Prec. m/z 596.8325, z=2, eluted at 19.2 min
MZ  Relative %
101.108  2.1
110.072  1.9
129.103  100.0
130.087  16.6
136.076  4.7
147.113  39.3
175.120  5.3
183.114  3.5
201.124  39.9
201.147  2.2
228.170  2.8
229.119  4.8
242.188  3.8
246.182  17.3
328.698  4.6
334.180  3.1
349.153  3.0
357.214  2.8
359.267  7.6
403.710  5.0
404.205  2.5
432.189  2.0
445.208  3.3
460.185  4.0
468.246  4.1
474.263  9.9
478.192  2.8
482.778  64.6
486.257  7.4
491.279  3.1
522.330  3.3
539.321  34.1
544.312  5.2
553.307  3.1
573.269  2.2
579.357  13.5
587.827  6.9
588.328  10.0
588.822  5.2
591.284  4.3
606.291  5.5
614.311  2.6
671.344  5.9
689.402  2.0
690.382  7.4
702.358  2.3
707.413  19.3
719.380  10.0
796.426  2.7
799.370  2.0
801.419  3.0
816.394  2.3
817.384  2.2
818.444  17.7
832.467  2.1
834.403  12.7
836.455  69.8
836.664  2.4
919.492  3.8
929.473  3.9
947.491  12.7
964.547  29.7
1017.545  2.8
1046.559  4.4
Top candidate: DLKEQGYLVK
P(correct): 0.99
Lower-ranked matches: none
Molecular formula: C54H89N13O17 | Error: +0.4 ppm | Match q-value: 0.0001
Interpreted peaks: 129.103 [y1-H2O]; 836.455 [y7]; 482.778 [y8^2+]; 201.124 [a2]; 147.113 [y1]; 539.321 [y9^2+]; 964.547 [y8]; 707.413 [y6]; 818.444 [y7-H2O]; 246.182 [y2]; 130.087 [y1-NH3]; 579.357 [y5]; 947.491 [b8]; 834.403 [b7]; 588.328 [precursor-NH3^2+]; 474.263 [y8-NH3^2+]; 359.267 [y3]; 690.382 [y6-NH3]; 486.257 [b4]; 587.827 [precursor-H2O^2+]; 671.344 [b6]; 229.119 [b2]; 136.076 [Imm-Y]; 1046.559 [b9]; 468.246 [b4-H2O]; 929.473 [b8-H2O]; 919.492 [a8]; 242.188 [int(LK)]; 522.330 [y4]; 334.180 [int(GYL)]; 349.153 [int(QGY)]; 478.192 [int(EQGY)]; 228.170 [y2-H2O]; 357.214 [b3]; 614.311 [b5]; 816.394 [b7-H2O]; 817.384 [b7-NH3]; 101.108 [Imm-K]

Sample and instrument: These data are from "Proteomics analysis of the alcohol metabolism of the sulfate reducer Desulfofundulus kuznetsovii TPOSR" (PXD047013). Source species: Desulfofundulus sp. TPOSR. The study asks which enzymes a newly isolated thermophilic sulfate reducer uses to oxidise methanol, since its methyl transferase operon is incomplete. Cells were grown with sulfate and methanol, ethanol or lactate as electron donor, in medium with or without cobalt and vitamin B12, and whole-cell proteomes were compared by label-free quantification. Experimental condition: strain: TPOSR (DSM 110707); genome: GCF_011393055.1; material: cells; treatment: lactate (20 mM) as electron donor; time: mid-exponential phase. The peptides result from digestion with trypsin. Note that the data were acquired on Orbitrap Exploris 480 with HCD fragmentation.